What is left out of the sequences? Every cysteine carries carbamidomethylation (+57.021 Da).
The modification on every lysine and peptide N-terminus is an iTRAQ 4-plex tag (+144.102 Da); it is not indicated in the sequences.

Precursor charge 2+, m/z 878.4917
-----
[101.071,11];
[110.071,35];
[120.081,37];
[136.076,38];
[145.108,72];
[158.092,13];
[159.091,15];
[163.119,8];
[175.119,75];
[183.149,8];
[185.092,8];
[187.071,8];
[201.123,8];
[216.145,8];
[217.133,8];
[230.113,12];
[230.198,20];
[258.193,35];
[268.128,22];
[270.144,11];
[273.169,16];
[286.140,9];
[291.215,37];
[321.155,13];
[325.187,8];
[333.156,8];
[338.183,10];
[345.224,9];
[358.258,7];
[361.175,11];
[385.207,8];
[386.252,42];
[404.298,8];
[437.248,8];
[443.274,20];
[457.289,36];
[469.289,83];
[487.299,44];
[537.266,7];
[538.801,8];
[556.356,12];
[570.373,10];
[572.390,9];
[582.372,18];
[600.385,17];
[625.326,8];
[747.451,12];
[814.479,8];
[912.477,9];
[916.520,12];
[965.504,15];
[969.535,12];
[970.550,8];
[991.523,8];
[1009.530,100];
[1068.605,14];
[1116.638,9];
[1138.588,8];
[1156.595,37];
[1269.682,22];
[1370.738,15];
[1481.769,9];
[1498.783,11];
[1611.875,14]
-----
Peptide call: LQTLFPSTVSTVYR (confident, 99%)
Molecular formula: C78[13C]3H130N19[15N]O23; Calculated monoisotopic mass: 1754.9689 Da; Precursor mass error: -0.0 ppm; Matched intensity: 69%; Backbone bonds with an ion: 10 of 13; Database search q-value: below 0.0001; Protein: Cytoplasmic tRNA 2-thiolation protein 2 (Ctu2, Q3U308); Location: 359-372; Protein's organism: Mus musculus; Measured neutral mass: 1754.969 Da; Residues the ladder does not order: S7-V9, S10-T11
Fragment assignments:
-----
[101.071,11] immonium Q;
[110.071,35] ?;
[120.081,37] immonium F;
[136.076,38] immonium Y;
[145.108,72] tag ion;
[158.092,13] y1-NH3;
[159.091,15] ?;
[163.119,8] ?;
[175.119,75] y1;
[183.149,8] ?;
[185.092,8] PS internal;
[187.071,8] ?;
[201.123,8] TV internal;
[216.145,8] ?;
[217.133,8] ?;
[230.113,12] QT internal;
[230.198,20] a1;
[258.193,35] b1;
[268.128,22] PST-H2O internal;
[270.144,11] ?;
[273.169,16] ?;
[286.140,9] PST internal;
[291.215,37] ?;
[321.155,13] y2-NH3;
[325.187,8] ?;
[333.156,8] ?;
[338.183,10] y2;
[345.224,9] ?;
[358.258,7] a2;
[361.175,11] ?;
[385.207,8] PSTV internal;
[386.252,42] b2;
[404.298,8] ?;
[437.248,8] y3;
[443.274,20] ?;
[457.289,36] ?;
[469.289,83] b3-H2O;
[487.299,44] b3;
[537.266,7] ?;
[538.801,8] ?;
[556.356,12] ?;
[570.373,10] ?;
[572.390,9] a4;
[582.372,18] b4-H2O;
[600.385,17] b4;
[625.326,8] y5;
[747.451,12] b5;
[814.479,8] ?;
[912.477,9] y8;
[916.520,12] ?;
[965.504,15] ?;
[969.535,12] ?;
[970.550,8] ?;
[991.523,8] y9-H2O;
[1009.530,100] y9;
[1068.605,14] ?;
[1116.638,9] ?;
[1138.588,8] y10-H2O;
[1156.595,37] y10;
[1269.682,22] y11;
[1370.738,15] y12;
[1481.769,9] y13-NH3;
[1498.783,11] y13;
[1611.875,14] ?
-----

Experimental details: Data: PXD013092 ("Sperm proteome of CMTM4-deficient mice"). Sample source (organism): Mus musculus. Conditions of this sample: material: sperm; itraq mix: Cmtm4 knockout and wild type. Digestion was done with trypsin. The mass spectrometer used for acquisition was Q Exactive.